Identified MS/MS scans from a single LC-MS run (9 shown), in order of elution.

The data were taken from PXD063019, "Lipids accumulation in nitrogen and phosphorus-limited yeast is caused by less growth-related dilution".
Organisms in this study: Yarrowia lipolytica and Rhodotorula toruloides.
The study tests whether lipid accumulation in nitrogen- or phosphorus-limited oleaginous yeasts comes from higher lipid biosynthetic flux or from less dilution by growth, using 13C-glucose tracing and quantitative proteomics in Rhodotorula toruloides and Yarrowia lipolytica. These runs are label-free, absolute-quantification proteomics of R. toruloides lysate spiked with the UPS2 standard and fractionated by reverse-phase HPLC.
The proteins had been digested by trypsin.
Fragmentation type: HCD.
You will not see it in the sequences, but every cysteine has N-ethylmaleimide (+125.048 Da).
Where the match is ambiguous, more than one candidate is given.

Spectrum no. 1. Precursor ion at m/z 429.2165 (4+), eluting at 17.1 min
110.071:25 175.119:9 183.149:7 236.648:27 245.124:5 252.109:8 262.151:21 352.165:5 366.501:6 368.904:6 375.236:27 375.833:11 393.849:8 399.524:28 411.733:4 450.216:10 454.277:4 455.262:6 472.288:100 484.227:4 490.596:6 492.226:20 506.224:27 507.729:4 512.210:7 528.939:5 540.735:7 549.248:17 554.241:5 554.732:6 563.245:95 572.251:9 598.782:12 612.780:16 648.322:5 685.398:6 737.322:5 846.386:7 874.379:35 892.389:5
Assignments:
  175.119 y1 +R
  262.151 y2 +S
  375.236 y3 +L
  472.288 y4 +P
  236.648 y4^2
  685.398 y6 +NV
  411.733 y7^2 +H
  490.596 y12^3
  528.939 y13^3 +D
  892.389 b7
  572.251 b9^2 +HN
  245.124 y2-NH3
  454.277 y4-H2O
  455.262 y4-NH3
  512.210 b4-H2O
  737.322 b6-H2O
  874.379 b7-H2O
  506.224 b8-H2O^2
  563.245 b9-H2O^2
  612.780 b10-H2O^2
  252.109 internal-HN
  110.071 imm H
Top candidate: EDERPQHHNVPLSR
How sure: 0.99
Monoisotopic mass: 1712.8343 Da
Mass error: +1.5 ppm
Observed mass: 1712.837 Da

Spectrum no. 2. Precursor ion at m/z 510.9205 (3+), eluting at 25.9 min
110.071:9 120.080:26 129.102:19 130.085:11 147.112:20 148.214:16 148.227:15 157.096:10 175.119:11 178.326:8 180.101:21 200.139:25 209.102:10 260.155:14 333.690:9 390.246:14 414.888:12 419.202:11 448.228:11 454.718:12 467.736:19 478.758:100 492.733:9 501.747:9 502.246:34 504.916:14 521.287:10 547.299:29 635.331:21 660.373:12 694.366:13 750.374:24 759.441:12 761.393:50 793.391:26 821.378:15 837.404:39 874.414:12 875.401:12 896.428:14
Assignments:
  147.112 y1 +K
  390.246 y3 +SR
  521.287 y4 +M
  635.331 y5 +N
  419.202 y7^2 +SD
  492.733 y8^2 +F
  448.228 b3 +YRQ
  547.299 b4 +V
  694.366 b5 +F
  896.428 b7 +SD
  129.102 y1-H2O
  130.085 y1-NH3
  504.916 prec-H2O^3
  120.080 imm F
Top candidate: YRQVFSDNMSRK
How sure: 0.99
Monoisotopic mass: 1529.7409 Da
Mass error: -0.8 ppm
Observed mass: 1529.740 Da

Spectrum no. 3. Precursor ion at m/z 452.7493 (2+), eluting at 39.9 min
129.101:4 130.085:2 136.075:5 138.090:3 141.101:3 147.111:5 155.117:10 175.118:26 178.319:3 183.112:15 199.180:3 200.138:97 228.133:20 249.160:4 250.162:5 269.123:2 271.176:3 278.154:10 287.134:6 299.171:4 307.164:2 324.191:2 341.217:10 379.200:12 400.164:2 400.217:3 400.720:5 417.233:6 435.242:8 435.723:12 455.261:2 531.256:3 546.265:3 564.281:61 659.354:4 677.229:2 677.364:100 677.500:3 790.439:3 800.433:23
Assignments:
  147.111 y1 +K
  278.154 y2 +M
  379.200 y3 +T
  564.281 y5 +GQ
  677.364 y6 +L
  790.439 y7 +L
  228.133 b2 +NL
  341.217 b3 +L
  129.101 y1-H2O
  130.085 y1-NH3
  546.265 y5-H2O
  659.354 y6-H2O
  324.191 b3-NH3
  200.138 a2
  269.123 internal-GQT-H2O
  287.134 internal-GQT
  299.171 internal-LGQ
  400.217 internal-LGQT
Top candidate: NLLGQTMK
How sure: 0.99
Monoisotopic mass: 903.4848 Da
Mass error: -0.8 ppm
Observed mass: 903.484 Da

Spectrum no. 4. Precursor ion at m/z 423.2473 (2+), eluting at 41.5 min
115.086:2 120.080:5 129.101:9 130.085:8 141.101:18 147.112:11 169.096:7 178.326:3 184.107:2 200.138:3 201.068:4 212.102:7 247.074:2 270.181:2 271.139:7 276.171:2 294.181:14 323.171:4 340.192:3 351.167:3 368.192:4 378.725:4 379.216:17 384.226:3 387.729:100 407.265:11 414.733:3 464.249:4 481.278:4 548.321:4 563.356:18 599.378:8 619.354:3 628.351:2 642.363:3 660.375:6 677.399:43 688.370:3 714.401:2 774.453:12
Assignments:
  147.112 y1 +K
  294.181 y2 +F
  407.265 y3 +L
  563.356 y5 +GV
  677.399 y6 +N
  774.453 y7 +P
  387.729 y7^2
  169.096 b2 +AP
  129.101 y1-H2O
  130.085 y1-NH3
  276.171 y2-H2O
  660.375 y6-NH3
  379.216 y7-NH3^2
  141.101 a2
  414.733 prec-NH3^2
  184.107 internal-PN-CO
  212.102 internal-PN
  270.181 internal-GVL
  271.139 internal-NGV
  368.192 internal-PNGV
  384.226 internal-NGVL
  481.278 internal-PNGVL
  120.080 imm F
Top candidate: APNGVLFK
How sure: 0.99
Monoisotopic mass: 844.4807 Da
Mass error: -0.8 ppm
Observed mass: 844.480 Da

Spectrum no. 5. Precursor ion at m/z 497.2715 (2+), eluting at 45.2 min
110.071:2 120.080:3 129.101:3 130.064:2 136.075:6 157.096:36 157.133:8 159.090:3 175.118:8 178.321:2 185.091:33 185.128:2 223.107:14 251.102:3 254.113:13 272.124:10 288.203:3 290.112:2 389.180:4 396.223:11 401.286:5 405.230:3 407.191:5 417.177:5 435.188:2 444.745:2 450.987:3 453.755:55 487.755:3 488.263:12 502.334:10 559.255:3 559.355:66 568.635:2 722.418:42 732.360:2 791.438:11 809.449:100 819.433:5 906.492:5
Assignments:
  175.118 y1 +R
  288.203 y2 +L
  401.286 y3 +L
  502.334 y4 +T
  559.355 y5 +G
  722.418 y6 +Y
  809.449 y7 +S
  405.230 y7^2
  453.755 y8^2 +P
  185.091 b2 +SP
  272.124 b3 +S
  435.188 b4 +Y
  791.438 y7-H2O
  396.223 y7-H2O^2
  444.745 y8-H2O^2
  254.113 b3-H2O
  417.177 b4-H2O
  157.096 a2
  407.191 a4
  488.263 prec-H2O^2
  223.107 internal-SY-CO
  251.102 internal-SY
  136.075 imm Y
Top candidate: SPSYGTLLR
How sure: 0.99
Monoisotopic mass: 992.5291 Da
Mass error: -0.7 ppm
Observed mass: 992.528 Da

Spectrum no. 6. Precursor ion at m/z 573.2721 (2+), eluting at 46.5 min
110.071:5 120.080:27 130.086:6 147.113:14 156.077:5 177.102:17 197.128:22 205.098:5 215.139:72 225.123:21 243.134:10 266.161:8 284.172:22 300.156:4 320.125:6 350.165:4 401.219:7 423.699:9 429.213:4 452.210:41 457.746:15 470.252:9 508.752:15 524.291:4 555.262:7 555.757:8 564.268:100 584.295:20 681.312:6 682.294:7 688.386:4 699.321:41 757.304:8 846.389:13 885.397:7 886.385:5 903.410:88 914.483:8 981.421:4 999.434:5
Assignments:
  147.113 y1 +K
  284.172 y2 +H
  470.252 y3 +W
  584.295 y4 +N
  699.321 y5 +D
  350.165 y5^2
  846.389 y6 +F
  423.699 y6^2
  903.410 y7 +G
  452.210 y7^2
  508.752 y8^2 +L
  243.134 b2 +EL
  300.156 b3 +G
  999.434 b8
  130.086 y1-NH3
  266.161 y2-H2O
  681.312 y5-H2O
  682.294 y5-NH3
  885.397 y7-H2O
  886.385 y7-NH3
  225.123 b2-H2O
  429.213 b4-H2O
  981.421 b8-H2O
  215.139 a2
  564.268 prec-H2O^2
  177.102 internal-GF-CO
  205.098 internal-GF
  320.125 internal-GFD
  110.071 imm H
  120.080 imm F
Top candidate: ELGFDNWHK
How sure: 0.99
Monoisotopic mass: 1144.5302 Da
Mass error: -0.4 ppm
Observed mass: 1144.530 Da

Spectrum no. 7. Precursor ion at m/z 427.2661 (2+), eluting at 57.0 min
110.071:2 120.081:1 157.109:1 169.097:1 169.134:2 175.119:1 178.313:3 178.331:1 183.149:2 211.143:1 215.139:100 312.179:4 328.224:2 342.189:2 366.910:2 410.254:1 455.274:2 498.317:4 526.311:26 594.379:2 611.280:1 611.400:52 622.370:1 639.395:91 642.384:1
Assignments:
  215.139 y2 +PV
  328.224 y3 +L
  342.189 b3 +RQG
  455.274 b4 +L
  526.311 b5 +A
  639.395 b6 +L
  622.370 b6-NH3
  498.317 a5
  611.400 a6
  183.149 internal-LP-CO
  211.143 internal-LP
Top candidate: RQGLALPV
How sure: 0.99
Monoisotopic mass: 852.5181 Da
Mass error: -0.6 ppm
Observed mass: 852.518 Da

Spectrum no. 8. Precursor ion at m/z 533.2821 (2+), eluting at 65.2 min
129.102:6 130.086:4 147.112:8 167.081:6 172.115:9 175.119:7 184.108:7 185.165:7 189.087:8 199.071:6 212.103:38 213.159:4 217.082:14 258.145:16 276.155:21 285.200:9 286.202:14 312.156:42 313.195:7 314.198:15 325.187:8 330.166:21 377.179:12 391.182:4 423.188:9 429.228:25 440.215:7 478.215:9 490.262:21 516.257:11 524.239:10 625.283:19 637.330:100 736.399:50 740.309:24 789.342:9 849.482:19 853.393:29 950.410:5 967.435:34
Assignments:
  175.119 y1 +R
  377.179 y3 +SD
  490.262 y4 +L
  637.330 y5 +F
  736.399 y6 +V
  849.482 y7 +L
  217.082 b2 +DT
  330.166 b3 +L
  199.071 b2-H2O
  312.156 b3-H2O
  189.087 a2
  185.165 internal-LV-CO
  213.159 internal-LV
Top candidate: DTLVFLSDR
How sure: 0.99
Monoisotopic mass: 1064.5502 Da
Mass error: -0.5 ppm
Observed mass: 1064.550 Da

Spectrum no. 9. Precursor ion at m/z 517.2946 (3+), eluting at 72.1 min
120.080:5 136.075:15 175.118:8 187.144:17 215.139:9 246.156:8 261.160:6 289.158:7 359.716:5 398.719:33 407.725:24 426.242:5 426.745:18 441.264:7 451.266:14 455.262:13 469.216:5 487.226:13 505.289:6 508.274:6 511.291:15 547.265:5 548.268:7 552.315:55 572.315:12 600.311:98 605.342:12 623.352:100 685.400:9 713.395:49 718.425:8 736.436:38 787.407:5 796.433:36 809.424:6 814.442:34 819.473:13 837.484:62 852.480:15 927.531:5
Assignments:
  175.118 y1 +R
  451.266 y3 +YI
  552.315 y4 +T
  623.352 y5 +A
  736.436 y6 +L
  837.484 y7 +T
  487.226 b5
  600.311 b6 +L
  713.395 b7 +I
  814.442 b8 +T
  407.725 b8^2
  927.531 b9 +L
  605.342 y5-H2O
  718.425 y6-H2O
  359.716 y6-H2O^2
  819.473 y7-H2O
  469.216 b5-H2O
  796.433 b8-H2O
  398.719 b8-H2O^2
  455.262 b9-H2O^2
  572.315 a6
  685.400 a7
  511.291 prec-H2O^3
  187.144 internal-IT-CO
  215.139 internal-IT
  136.075 imm Y
Top candidate: RADGSLITLATYIR
How sure: 0.99
Monoisotopic mass: 1548.8624 Da
Mass error: -0.3 ppm
Observed mass: 1548.862 Da